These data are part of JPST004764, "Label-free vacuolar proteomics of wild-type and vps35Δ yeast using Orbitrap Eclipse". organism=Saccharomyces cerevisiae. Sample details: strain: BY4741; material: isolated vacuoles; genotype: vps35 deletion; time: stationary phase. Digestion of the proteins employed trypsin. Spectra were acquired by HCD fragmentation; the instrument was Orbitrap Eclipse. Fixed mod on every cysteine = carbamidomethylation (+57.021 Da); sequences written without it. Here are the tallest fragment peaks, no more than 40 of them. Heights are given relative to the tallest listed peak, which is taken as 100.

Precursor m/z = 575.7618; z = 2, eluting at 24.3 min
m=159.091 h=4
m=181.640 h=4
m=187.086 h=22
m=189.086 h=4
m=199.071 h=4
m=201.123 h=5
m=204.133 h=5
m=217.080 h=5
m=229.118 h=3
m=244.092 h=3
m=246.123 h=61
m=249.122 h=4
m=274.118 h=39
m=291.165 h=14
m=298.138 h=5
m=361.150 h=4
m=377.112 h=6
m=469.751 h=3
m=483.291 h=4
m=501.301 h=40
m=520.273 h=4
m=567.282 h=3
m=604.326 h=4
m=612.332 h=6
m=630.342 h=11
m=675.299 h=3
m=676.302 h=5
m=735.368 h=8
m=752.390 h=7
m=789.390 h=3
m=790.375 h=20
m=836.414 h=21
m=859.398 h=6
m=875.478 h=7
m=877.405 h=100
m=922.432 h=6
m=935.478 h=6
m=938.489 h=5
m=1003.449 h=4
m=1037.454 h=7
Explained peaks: 204.133 (y2 +GK) | 291.165 (y3 +S) | 501.301 (y5 +PL) | 630.342 (y6 +E) | 790.375 (y7 +C) | 877.405 (y8 +S) | 274.118 (b2 +SW) | 361.150 (b3 +S) | 483.291 (y5-H2O) | 612.332 (y6-H2O) | 859.398 (y8-H2O) | 246.123 (a2) | 201.123 (LS internal) | 377.112 (SCE internal) | 159.091 (imm. W)
Top candidate: SWSCEPLSGK
Estimated confidence: high
Mods: only the fixed ones | Chemical formula: C49H75N13O17S | Calculated mass: 1149.5125 Da | Taxon: Saccharomyces cerevisiae | Order not shown by the fragments: S1-W2, P6-L7, G9-K10